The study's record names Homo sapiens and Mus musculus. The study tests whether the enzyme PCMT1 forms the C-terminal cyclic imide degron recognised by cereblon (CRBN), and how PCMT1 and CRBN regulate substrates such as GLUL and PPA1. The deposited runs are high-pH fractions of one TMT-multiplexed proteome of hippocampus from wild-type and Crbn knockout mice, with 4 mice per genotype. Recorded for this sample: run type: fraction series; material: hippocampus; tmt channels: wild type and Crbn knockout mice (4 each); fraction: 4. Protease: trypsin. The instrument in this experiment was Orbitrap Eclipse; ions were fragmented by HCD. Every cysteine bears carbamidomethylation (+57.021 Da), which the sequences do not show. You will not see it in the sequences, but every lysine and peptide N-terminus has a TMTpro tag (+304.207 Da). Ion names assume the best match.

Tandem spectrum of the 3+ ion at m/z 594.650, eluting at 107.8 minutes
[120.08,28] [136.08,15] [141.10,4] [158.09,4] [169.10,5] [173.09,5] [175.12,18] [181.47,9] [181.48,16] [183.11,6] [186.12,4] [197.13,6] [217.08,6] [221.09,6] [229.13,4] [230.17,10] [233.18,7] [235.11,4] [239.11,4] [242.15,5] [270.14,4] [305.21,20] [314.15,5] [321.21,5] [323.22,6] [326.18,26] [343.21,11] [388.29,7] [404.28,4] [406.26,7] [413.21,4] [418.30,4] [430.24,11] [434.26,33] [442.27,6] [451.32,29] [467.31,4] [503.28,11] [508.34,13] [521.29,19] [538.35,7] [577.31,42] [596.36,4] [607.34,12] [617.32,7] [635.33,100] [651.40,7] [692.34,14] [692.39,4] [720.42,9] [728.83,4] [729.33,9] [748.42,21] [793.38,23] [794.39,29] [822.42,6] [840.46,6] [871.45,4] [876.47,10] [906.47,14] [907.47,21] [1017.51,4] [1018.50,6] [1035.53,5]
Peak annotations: y1 175.12; y3 343.21; y4 430.24; y5 577.31; y6 692.34; y7 793.38; y8 906.47; b1 434.26; b2 521.29; b3 635.33; b4 748.42; b5 876.47; y1-NH3 158.09; y2-NH3 229.13; y3-NH3 326.18; y4-NH3 413.21; b2-H2O 503.28; b3-H2O 617.32; a1 406.26; a3 607.34; a4 720.42; int(PA-CO) 141.10; int(PA) 169.10; int(TD) 217.08; int(FS) 235.11; int(LQ) 242.15; immonium F 120.08; whole tag 305.21
Match: ESNLQLTDFSPAR (almost certain, 99%)
Mods: only the fixed ones | Formula: C71[13C]7H125N19[15N]2O26 | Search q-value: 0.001 | Protein: Actin maturation protease (Actmap, J3QPC3) | Protein positions: 317-329 | Protein's organism: Mus musculus | Neutral mass: 1780.928 Da | Stretches of unproven order: P11-A12